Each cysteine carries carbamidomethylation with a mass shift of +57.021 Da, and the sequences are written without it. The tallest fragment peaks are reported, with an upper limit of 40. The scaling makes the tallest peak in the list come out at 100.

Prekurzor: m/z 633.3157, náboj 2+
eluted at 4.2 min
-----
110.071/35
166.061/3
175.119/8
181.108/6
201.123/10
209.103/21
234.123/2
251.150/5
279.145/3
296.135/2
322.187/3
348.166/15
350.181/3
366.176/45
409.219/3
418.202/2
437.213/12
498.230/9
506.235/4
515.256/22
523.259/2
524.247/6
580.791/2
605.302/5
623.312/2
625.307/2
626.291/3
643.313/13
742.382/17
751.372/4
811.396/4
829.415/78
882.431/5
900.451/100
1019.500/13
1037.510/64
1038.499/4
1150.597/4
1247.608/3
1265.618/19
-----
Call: DIHASVQPNER
Estimated confidence: 99%
Other contenders: nothing close
Observed mass: 1264.617 Da
Ion assignments:
m/z 175.119: y1+
m/z 418.202: y3+
m/z 515.256: y4+
m/z 643.313: y5+
m/z 742.382: y6+
m/z 829.415: y7+
m/z 900.451: y8+
m/z 1037.510: y9+
m/z 1150.597: y10+
m/z 366.176: b3+
m/z 437.213: b4+
m/z 524.247: b5+
m/z 623.312: b6+
m/z 751.372: b7+
m/z 498.230: y4-NH3+
m/z 625.307: y5-H2O+
m/z 626.291: y5-NH3+
m/z 811.396: y7-H2O+
m/z 1019.500: y9-H2O+
m/z 348.166: b3-H2O+
m/z 506.235: b5-H2O+
m/z 605.302: b6-H2O+
m/z 201.123: a2+
m/z 409.219: a4+
m/z 1265.618: precursor+
m/z 181.108: HA-CO internal
m/z 209.103: HA internal
m/z 251.150: IH internal
m/z 296.135: HAS internal
m/z 322.187: IHA internal
m/z 110.071: imm. H

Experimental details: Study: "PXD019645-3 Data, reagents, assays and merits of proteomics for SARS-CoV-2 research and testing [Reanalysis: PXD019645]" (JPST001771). The study provides deep proteomes of cell line models used in SARS-CoV-2 research (Calu-3, Caco-2, ACE2-transfected A549, Vero E6) and follows proteome changes upon SARS-CoV-2 infection of Vero E6 cells. It also builds spectral libraries for DIA and PRM assays of viral proteins. Sample conditions: material: cells. Digestion was done with trypsin. The instrument used was Orbitrap Fusion Lumos.